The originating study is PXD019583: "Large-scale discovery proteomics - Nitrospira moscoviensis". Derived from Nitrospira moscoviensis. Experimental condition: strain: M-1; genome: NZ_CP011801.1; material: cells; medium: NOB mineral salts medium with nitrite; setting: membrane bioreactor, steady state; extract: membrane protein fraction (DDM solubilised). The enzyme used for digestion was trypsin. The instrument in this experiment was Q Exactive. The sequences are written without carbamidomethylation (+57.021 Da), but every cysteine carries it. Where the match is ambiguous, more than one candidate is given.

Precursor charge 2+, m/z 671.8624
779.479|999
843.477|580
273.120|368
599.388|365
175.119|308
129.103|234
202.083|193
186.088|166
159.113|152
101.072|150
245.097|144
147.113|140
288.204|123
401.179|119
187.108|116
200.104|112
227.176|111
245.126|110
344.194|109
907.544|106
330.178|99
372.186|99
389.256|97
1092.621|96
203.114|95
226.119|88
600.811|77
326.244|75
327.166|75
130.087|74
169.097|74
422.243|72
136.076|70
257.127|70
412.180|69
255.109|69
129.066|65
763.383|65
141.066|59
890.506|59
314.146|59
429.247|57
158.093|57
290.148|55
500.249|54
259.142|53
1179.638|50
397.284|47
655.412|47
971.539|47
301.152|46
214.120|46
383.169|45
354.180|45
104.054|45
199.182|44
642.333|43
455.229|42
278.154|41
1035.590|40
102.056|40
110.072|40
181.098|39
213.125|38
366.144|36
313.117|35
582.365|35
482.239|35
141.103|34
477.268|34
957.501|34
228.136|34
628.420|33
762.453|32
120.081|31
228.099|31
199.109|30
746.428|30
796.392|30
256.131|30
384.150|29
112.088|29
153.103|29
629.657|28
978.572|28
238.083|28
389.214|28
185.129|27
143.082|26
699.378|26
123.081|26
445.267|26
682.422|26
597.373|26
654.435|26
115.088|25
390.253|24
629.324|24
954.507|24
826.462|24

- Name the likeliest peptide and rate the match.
  - VSGGAQPM[Oxidation]PLTLR | 99%

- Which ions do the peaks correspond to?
  immonium Q = 101.072, immonium M = 104.054, immonium R-NH3 = 112.088, y1-NH3 = 158.093, a2 = 159.113, b2-H2O = 169.097, y1 = 175.119, int. GGA = 186.088, b2 = 187.108, int. SGG = 202.083, b3-H2O = 226.119, int. GAQ = 257.127, int. SGGA = 273.120, y2 = 288.204, b4 = 301.152, int. GGAQ = 314.146, a5 = 344.194, b5-H2O = 354.180, b5 = 372.186, y3 = 389.256, y7^2+ = 422.243, y8-H2O^2+ = 477.268, b6-H2O = 482.239, b6 = 500.249, y5-NH3 = 582.365, y5 = 599.388, y6-CH4SO = 682.422, y6 = 746.428, y7-CH4SO = 779.479, y7 = 843.477, y8-CH4SO = 907.544, y8-NH3 = 954.507, y8 = 971.539, y9-CH4SO = 978.572, y11-CH4SO = 1092.621